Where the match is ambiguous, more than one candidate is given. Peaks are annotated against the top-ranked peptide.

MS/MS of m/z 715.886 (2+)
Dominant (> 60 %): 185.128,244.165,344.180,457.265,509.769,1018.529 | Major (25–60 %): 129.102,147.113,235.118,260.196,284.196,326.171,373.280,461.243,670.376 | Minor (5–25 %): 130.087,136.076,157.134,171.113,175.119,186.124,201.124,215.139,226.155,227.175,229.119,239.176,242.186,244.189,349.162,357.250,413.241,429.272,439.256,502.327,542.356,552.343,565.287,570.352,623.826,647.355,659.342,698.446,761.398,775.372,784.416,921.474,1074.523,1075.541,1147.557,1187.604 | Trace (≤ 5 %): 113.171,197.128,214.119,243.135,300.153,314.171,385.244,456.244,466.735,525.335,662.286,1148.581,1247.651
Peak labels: y1-H2O at 129.102, y1-NH3 at 130.087, y1 at 147.113, a2 at 157.134, AV internal at 171.113, b2 at 185.128, VE-CO internal at 201.124, EL-CO internal at 215.139, y2-H2O at 226.155, VE internal at 229.119, PH internal at 235.118, EL internal at 243.135, y2 at 244.165, b3 at 284.196, AVE internal at 300.153, VEP internal at 326.171, PHN internal at 349.162, y3 at 357.250, a4 at 385.244, b4 at 413.241, y8++ at 461.243, y9++ at 509.769, y10-H2O++ at 565.287, y11++ at 623.826, b6 at 647.355, y12++ at 659.342, PHNPSE internal at 662.286, y6 at 670.376, b7 at 761.398, y7 at 784.416, y8 at 921.474, y9 at 1018.529, b10 at 1074.523, b11 at 1187.604
Suggested sequence: IAVEPHNPSELPK
Estimated confidence: near certain, 99%
Lower-ranked matches: none
PTMs: none | Calculated monoisotopic mass: 1429.7565 Da | Matched intensity: 64% | Bond coverage: 10 of 12 | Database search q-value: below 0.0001 | Precursor neutral mass: 1429.757 Da | Residues whose order the peaks leave open: P8-E10

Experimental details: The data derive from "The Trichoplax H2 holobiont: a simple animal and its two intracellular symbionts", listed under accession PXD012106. The sample material stems from Trichoplax sp. H2. Conditions of this sample: material: whole animals. Proteins were proteolysed with trypsin. Fragment spectra were generated by HCD and measured on Q Exactive.